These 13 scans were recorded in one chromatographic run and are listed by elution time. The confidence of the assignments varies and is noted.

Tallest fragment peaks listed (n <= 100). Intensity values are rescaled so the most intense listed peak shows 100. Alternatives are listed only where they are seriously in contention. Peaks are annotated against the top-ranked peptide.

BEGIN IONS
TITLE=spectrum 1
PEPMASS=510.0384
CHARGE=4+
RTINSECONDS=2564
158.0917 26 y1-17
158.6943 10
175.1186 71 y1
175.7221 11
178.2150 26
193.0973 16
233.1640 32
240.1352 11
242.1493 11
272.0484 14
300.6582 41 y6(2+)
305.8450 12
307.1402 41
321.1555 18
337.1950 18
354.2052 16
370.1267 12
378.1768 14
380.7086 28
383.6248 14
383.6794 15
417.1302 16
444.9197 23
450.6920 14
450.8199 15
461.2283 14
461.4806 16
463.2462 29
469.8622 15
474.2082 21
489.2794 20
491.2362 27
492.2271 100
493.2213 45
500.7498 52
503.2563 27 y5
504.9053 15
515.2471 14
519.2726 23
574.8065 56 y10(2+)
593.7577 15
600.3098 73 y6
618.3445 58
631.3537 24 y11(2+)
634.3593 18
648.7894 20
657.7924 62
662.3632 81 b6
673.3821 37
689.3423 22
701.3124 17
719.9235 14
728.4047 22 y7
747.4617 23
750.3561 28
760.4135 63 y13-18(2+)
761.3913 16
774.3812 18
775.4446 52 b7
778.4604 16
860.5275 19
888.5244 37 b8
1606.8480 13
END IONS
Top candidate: ARITGYIIKYEKPGSSPR at M+1 (strong)

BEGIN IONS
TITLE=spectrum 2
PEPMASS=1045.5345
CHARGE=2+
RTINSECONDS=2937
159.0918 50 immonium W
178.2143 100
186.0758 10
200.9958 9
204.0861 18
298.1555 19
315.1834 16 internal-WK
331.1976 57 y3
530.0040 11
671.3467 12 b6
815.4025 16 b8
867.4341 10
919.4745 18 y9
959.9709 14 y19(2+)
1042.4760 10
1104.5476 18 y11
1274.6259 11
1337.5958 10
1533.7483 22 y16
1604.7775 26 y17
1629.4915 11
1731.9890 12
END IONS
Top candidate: VAWKADGSAVNAGVETTTPSK at M+1 (strong)

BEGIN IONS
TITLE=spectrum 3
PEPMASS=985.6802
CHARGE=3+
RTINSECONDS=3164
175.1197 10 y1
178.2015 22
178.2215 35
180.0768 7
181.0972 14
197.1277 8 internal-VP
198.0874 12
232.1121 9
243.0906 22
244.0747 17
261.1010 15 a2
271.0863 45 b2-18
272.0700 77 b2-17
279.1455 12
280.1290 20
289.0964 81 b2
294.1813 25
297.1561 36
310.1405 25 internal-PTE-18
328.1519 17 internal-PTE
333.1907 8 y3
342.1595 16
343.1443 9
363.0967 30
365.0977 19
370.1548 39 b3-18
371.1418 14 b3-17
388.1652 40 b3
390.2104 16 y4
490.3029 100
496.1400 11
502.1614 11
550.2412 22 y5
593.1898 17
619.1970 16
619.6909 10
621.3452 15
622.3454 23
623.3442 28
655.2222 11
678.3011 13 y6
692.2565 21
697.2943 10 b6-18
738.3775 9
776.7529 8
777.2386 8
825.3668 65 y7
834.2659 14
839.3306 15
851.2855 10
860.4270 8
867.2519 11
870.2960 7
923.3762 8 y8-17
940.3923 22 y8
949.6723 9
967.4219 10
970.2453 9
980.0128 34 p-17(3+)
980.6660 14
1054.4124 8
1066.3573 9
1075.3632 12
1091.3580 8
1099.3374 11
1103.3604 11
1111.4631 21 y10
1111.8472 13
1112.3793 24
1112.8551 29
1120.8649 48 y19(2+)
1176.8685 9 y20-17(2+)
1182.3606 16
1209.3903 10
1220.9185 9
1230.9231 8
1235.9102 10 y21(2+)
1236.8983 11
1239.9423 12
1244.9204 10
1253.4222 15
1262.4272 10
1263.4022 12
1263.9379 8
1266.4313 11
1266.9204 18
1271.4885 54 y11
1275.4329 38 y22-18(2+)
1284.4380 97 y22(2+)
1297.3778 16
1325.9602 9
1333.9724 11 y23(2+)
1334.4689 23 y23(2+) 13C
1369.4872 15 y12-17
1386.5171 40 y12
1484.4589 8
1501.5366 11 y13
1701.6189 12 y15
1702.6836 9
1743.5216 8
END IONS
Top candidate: QC[+57.0215]VPTEPC[+57.0215]EDAEDDC[+57.0215]GNDFQC[+57.0215]GTGR + a calcium ion in place of two protons (+37.947 Da) (site open) (strong)

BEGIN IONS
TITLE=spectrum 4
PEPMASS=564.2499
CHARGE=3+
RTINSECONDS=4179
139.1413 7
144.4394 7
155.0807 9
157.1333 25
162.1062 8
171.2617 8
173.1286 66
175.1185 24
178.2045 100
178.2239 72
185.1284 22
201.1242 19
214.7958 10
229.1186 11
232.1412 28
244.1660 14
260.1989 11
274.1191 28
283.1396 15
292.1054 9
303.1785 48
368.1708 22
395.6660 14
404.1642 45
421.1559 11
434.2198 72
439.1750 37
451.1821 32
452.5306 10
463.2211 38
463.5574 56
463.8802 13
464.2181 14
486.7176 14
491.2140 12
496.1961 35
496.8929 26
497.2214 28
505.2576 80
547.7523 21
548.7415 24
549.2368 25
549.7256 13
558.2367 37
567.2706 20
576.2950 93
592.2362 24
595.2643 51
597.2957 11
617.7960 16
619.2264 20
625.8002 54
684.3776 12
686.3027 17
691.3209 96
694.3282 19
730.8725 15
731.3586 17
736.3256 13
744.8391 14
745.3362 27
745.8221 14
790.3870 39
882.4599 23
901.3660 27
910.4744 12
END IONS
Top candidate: no confident match

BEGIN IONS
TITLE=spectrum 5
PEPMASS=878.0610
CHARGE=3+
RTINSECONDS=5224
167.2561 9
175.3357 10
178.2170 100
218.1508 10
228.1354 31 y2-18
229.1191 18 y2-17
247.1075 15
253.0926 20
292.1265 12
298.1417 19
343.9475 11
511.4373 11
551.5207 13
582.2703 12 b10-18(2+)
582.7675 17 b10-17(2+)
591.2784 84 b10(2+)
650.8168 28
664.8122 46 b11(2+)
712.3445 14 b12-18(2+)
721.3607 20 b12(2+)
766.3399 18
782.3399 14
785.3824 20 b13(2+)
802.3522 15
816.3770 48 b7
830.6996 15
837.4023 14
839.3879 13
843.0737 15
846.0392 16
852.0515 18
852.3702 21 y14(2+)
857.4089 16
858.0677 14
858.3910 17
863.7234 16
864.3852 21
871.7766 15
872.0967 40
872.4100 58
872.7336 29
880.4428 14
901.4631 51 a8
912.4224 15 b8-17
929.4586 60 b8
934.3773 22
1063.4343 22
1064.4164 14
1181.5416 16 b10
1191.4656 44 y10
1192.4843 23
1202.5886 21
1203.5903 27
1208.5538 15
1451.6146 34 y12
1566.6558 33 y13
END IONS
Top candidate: QRAAC[+57.0215]TQLHDFLQEYGTQGC[+57.0215]QV with a sodium ion in place of a proton (+21.982 Da) (unlocalised) (weak)

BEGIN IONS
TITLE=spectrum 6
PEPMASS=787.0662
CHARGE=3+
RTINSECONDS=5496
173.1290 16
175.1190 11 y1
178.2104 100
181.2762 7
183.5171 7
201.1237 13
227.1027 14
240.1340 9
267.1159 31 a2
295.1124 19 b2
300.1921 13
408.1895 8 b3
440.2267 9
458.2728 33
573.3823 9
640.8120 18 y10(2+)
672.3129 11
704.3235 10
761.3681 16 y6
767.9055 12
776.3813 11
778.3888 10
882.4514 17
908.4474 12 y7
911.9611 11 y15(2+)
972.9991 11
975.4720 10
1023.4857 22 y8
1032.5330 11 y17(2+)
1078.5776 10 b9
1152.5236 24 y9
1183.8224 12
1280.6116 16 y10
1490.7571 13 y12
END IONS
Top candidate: MYLQKGFPIKEDFLEQSER at M+1 (very strong)

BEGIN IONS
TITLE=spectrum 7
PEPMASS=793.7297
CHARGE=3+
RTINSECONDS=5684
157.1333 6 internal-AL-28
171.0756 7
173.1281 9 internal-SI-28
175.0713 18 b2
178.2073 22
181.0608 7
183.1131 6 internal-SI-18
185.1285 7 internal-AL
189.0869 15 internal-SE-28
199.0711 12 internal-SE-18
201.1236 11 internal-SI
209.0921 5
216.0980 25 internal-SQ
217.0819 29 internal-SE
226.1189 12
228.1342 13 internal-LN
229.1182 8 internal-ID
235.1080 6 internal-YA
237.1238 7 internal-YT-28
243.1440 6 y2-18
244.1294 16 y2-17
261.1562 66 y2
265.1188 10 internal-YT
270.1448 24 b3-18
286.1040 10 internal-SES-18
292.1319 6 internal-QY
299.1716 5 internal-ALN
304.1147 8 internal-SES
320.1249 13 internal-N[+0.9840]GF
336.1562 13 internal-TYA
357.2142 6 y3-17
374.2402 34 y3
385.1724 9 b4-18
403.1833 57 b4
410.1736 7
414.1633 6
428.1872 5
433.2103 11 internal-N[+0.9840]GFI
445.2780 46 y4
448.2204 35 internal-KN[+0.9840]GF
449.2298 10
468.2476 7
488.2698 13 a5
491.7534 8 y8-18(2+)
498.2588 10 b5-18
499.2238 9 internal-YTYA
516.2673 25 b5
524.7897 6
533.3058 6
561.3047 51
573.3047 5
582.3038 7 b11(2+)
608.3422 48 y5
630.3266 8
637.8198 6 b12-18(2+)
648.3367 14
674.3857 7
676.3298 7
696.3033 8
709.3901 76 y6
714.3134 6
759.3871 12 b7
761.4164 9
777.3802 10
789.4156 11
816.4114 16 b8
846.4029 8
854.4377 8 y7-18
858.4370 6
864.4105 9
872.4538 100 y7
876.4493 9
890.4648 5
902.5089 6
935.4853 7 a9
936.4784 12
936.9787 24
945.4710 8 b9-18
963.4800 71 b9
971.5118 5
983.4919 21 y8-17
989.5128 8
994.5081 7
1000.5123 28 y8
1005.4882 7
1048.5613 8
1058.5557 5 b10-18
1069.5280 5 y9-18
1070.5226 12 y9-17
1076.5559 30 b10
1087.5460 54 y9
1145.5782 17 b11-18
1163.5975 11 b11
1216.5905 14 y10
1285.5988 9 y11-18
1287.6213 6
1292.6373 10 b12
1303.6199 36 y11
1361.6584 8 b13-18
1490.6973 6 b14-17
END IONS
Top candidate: SSIDIKN[+0.9840]GFISESQYTYALNK (strong)

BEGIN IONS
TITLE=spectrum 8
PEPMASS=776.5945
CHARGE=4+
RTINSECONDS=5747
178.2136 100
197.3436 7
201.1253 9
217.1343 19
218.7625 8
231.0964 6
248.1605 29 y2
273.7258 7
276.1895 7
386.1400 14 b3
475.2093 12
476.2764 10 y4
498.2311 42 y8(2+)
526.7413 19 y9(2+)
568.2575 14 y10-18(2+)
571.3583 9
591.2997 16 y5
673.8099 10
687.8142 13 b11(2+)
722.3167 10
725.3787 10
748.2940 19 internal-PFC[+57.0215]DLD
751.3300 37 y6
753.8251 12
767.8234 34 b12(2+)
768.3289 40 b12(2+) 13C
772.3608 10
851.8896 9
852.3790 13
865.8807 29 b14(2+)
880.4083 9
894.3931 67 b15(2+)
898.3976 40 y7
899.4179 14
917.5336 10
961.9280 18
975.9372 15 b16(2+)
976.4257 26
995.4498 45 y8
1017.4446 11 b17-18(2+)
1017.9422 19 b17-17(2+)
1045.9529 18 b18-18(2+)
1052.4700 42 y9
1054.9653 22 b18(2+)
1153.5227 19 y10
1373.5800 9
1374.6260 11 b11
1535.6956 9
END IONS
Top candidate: C[+39.9949]LEVEGHRLC[+57.0215]HC[+57.0215]PVGYTGPFC[+57.0215]DLDTK (moderate)

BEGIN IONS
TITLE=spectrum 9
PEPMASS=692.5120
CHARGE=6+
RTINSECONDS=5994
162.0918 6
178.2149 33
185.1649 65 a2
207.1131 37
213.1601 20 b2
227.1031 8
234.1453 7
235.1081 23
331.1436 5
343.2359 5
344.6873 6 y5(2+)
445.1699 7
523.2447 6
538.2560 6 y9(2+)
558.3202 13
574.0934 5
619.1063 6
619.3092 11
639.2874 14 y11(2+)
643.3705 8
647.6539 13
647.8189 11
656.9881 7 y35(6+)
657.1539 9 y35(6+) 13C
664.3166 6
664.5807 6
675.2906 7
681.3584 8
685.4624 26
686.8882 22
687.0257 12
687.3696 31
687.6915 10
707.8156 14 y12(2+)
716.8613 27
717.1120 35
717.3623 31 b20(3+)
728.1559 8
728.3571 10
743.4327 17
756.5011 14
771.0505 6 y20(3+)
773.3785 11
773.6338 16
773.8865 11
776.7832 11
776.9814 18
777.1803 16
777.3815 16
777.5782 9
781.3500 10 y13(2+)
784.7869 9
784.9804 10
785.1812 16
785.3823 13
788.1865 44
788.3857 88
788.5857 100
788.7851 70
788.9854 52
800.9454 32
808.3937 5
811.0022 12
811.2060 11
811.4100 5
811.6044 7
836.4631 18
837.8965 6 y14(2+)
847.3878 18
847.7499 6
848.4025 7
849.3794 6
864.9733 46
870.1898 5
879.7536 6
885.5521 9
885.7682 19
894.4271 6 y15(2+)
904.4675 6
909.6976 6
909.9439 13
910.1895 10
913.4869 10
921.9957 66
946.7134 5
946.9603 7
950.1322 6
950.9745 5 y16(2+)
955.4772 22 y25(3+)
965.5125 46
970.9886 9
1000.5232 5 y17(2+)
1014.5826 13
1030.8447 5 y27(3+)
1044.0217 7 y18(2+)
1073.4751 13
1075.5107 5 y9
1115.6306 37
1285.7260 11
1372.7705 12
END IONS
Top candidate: VLGPFC[+57.0215]GEKAPEPINTQSHSVLILFHSDNSGENRGWR at M+1 (strong)

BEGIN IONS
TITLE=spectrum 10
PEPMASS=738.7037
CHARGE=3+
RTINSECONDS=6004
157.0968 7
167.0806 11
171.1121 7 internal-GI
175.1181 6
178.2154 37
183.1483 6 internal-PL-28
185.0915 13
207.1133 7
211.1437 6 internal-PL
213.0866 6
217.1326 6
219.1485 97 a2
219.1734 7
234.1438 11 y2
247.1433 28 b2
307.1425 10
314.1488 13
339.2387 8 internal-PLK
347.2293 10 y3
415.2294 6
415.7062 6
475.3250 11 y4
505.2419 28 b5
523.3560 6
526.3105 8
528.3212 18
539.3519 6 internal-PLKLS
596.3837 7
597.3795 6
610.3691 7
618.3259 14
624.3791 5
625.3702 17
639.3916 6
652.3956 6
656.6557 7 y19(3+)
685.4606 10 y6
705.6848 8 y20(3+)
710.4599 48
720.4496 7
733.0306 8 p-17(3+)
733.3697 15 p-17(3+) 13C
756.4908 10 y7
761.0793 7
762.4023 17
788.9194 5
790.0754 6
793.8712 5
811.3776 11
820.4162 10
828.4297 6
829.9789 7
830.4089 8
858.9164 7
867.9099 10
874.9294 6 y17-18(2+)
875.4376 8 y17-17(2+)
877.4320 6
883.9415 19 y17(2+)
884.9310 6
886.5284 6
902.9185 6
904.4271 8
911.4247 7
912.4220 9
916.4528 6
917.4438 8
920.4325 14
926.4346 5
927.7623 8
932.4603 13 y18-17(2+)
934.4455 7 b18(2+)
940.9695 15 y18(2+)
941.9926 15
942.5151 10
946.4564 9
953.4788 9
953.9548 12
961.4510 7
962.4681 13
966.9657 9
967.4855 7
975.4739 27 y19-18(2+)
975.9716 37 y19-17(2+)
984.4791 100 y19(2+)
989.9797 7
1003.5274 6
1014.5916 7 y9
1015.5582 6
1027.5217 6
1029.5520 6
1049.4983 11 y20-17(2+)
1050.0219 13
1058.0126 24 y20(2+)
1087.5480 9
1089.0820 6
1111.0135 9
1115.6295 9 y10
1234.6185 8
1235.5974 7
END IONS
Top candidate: VFSNGADLSGITEEAPLKLSK and a calcium ion in place of two protons (+37.947 Da), position not fixed by the fragments (strong)

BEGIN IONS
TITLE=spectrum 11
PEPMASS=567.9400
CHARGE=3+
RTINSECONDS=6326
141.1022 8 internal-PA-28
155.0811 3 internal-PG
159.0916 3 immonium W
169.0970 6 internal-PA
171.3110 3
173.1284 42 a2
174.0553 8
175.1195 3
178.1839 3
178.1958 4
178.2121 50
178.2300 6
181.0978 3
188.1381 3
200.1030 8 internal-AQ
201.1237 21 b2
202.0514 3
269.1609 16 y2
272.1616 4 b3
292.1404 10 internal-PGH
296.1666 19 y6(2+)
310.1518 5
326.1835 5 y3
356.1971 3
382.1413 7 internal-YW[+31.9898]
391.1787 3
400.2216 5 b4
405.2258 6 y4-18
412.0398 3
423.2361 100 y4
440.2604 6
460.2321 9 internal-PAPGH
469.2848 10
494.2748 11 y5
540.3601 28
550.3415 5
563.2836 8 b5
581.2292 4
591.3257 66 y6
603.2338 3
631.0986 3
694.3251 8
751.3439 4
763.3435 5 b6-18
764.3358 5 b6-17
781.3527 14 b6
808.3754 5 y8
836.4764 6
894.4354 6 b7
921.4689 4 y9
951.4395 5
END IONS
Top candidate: SIAQYW[+31.9898]LGC[+57.0215]PAPGHL (strong)

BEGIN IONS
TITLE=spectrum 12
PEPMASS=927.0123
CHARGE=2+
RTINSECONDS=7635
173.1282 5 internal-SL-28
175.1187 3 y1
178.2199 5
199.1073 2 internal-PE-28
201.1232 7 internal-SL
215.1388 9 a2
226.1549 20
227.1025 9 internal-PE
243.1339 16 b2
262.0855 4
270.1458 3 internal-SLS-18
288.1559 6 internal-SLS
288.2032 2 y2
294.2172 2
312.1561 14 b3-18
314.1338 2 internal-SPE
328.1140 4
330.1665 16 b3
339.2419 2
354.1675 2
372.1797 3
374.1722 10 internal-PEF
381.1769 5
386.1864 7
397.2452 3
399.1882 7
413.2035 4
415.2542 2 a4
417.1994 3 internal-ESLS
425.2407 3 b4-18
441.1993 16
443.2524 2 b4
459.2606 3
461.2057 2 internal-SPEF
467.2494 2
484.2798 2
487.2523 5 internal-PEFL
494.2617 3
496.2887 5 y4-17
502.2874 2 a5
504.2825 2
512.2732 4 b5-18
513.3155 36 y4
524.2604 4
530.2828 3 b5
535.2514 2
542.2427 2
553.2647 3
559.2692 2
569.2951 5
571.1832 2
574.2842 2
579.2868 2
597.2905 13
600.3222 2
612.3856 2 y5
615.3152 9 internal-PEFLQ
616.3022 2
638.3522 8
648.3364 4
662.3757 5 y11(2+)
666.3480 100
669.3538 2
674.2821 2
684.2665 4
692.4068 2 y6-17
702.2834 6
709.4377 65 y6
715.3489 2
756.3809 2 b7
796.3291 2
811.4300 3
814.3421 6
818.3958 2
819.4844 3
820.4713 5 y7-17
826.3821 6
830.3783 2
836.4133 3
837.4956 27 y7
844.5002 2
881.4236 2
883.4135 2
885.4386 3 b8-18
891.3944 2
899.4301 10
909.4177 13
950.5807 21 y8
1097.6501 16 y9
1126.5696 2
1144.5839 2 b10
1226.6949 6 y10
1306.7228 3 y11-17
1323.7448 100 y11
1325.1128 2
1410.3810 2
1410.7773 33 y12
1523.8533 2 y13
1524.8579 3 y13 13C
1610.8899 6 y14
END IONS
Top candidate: LESLSPEFLQPVPQLR (moderate)

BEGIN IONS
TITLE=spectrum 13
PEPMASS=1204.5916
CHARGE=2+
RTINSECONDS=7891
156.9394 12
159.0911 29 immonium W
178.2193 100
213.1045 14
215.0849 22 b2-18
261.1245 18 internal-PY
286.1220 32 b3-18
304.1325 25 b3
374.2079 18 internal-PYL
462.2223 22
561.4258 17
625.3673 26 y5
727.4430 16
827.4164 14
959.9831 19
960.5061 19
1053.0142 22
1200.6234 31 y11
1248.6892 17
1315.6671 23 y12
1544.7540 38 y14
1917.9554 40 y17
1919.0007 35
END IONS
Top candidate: MTAWPYLTQDGSGNFLHIEVK at M+1 (strong)

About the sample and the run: Sample origin: Macaca mulatta. The sample: material: depleted plasma; health: cortical injury of primary motor cortex; time: 14 days after injury (before second infusion). Cleaved with trypsin. The instrument was Orbitrap Fusion Lumos, and the fragmentation method was HCD.